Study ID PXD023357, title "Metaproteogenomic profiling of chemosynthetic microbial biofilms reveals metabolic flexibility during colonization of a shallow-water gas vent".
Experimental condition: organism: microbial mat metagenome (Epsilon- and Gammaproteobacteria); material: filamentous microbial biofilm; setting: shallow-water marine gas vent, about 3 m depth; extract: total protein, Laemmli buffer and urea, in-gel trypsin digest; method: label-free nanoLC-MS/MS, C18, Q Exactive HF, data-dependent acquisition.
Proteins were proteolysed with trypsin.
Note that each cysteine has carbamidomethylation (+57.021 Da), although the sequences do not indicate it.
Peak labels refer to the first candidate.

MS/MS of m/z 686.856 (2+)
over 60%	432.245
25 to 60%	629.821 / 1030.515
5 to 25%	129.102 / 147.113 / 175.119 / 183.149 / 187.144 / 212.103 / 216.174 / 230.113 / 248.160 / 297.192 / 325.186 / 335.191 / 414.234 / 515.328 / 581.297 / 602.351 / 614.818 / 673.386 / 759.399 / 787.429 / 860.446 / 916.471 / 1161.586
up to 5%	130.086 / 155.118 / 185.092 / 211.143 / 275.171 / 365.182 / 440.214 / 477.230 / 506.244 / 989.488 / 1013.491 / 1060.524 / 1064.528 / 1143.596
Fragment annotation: y1 +K (147.113) | y2 +T (248.160) | y3 +S (335.191) | y4 +P (432.245) | y6 +GI (602.351) | y7 +A (673.386) | y8 +N (787.429) | y9 +E (916.471) | y10 +N (1030.515) | y11 +I (1143.596) | b3 +GAT (230.113) | y1-H2O (129.102) | y1-NH3 (130.086) | y4-H2O (414.234) | y10-NH3 (1013.491) | b3-H2O (212.103) | b4-H2O (325.186) | b5-NH3 (440.214) | int. IP-CO (183.149) | int. PS (185.092) | int. IP (211.143)
Likeliest peptide: GATINENAGIPSTK
Match confidence: 99%
Elemental formula: C57H97N17O22 | Intensity explained: 66% | Backbone bonds with an ion: 10 of 13 | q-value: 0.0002